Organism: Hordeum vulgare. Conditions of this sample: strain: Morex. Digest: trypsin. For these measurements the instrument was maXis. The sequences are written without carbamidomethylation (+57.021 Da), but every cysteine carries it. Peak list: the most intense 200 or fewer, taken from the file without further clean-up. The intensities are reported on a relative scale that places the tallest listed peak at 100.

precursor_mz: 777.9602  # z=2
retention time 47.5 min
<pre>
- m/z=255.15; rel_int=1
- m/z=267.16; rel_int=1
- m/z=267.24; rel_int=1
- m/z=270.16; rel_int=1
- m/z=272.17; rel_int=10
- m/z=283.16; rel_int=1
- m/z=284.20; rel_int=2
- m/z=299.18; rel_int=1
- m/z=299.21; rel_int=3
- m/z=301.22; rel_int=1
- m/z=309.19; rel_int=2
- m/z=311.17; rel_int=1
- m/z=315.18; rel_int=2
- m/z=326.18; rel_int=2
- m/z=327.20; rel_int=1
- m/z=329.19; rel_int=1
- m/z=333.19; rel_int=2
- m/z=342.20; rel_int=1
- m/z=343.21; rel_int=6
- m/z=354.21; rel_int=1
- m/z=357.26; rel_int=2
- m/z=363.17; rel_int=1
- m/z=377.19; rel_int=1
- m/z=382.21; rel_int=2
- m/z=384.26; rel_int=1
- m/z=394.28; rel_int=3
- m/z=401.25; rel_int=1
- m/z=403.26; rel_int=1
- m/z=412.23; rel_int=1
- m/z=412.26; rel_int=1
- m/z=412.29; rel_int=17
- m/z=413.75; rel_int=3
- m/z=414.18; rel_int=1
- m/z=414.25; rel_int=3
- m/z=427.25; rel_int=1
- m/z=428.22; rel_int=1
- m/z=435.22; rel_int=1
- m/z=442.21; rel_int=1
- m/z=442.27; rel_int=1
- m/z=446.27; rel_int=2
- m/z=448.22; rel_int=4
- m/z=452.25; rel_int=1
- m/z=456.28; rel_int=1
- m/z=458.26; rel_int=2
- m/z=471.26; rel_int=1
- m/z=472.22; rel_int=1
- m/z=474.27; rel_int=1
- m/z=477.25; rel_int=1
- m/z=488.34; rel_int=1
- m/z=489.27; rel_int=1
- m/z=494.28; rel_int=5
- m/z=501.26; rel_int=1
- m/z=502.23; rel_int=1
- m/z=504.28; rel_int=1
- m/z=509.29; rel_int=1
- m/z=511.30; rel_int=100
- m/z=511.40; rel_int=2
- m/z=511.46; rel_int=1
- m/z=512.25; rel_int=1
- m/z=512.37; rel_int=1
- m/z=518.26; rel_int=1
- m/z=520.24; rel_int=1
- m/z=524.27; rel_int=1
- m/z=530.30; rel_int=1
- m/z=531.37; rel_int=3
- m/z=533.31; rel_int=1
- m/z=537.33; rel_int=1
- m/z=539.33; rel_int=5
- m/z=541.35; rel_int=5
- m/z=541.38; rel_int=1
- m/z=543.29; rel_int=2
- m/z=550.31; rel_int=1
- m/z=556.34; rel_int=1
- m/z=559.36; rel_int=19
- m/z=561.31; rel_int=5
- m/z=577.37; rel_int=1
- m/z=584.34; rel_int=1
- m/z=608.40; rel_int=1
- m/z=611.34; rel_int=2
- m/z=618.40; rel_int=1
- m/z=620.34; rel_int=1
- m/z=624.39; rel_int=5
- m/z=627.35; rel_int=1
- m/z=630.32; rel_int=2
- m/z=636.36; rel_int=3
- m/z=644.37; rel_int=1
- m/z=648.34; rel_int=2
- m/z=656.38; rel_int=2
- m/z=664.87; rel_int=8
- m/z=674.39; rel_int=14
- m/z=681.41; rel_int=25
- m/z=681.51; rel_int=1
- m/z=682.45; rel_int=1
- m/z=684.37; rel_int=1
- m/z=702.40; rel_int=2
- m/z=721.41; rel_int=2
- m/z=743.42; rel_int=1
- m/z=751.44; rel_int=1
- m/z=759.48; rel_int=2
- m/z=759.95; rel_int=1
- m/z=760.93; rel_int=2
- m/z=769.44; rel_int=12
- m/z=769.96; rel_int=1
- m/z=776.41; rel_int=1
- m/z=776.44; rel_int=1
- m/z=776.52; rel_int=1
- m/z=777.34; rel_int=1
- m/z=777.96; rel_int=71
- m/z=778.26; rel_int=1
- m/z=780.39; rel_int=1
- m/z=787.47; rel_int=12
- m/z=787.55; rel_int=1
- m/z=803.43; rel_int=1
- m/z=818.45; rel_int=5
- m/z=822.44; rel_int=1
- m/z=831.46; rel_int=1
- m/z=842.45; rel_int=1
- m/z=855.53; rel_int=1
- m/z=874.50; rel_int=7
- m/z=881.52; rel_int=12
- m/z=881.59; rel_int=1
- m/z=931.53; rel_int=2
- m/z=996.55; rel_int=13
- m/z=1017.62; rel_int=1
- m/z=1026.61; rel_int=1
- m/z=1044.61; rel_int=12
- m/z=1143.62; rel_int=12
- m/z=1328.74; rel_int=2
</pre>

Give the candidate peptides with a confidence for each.
LLGKFDLSGIPAAPR, 99%

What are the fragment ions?
272.17 = y2, 343.21 = y3, 511.30 = y5, 624.39 = y6, 681.41 = y7, 881.52 = y9, 996.55 = y10, 1143.62 = y11, 636.36 = y12(2+), 1328.74 = y13, 664.87 = y13(2+), 721.41 = y14(2+), 284.20 = b3, 412.29 = b4, 559.36 = b5, 674.39 = b6, 787.47 = b7, 874.50 = b8, 931.53 = b9, 1044.61 = b10, 255.15 = y2-NH3, 326.18 = y3-NH3, 494.28 = y5-NH3, 627.35 = y12-H2O(2+), 394.28 = b4-H2O, 541.35 = b5-H2O, 656.38 = b6-H2O, 1026.61 = b10-H2O, 759.48 = a7, 769.44 = precursor-NH3(2+), 777.96 = precursor(2+), 299.21 = LGK internal, 333.19 = GKF internal, 446.27 = LGKF internal, 448.22 = GKFD internal, 504.28 = KFDL internal

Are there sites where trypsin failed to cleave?
No cut occurred after K4, so the count is 1.

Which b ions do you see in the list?
b3, b4, b5, b6, b7, b8, b9 and b10.

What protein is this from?
Predicted protein (F2CS54), residues 484 to 498; number of other genes with the same peptide: 1.